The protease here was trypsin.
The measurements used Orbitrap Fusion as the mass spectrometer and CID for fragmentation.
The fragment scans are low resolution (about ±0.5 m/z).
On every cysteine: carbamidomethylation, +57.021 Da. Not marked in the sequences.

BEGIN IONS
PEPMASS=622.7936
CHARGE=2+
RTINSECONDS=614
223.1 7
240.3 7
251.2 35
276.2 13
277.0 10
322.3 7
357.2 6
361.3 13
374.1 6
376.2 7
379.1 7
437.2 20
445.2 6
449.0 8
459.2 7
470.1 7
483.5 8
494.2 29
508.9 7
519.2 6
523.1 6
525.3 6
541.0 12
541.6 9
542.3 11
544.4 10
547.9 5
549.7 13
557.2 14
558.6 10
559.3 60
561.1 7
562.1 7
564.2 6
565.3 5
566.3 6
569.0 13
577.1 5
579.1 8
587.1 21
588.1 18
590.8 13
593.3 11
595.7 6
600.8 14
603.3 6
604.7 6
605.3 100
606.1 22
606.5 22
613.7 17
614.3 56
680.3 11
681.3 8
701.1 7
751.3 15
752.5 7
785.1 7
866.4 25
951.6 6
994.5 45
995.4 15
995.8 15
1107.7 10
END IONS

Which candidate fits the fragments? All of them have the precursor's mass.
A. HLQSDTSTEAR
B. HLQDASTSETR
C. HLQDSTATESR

The answer is B.

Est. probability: 99%
What each peak is:
614.3,p-18^2+
994.5,y9
251.2,b2
494.2,b4
866.4,y8
995.4,y9 M+1
751.3,y7
361.3,b3-18
276.2,y2
680.3,y6
593.3,y5
1107.7,y10
376.2,y7^2+
379.1,b3
223.1,a2
565.3,b5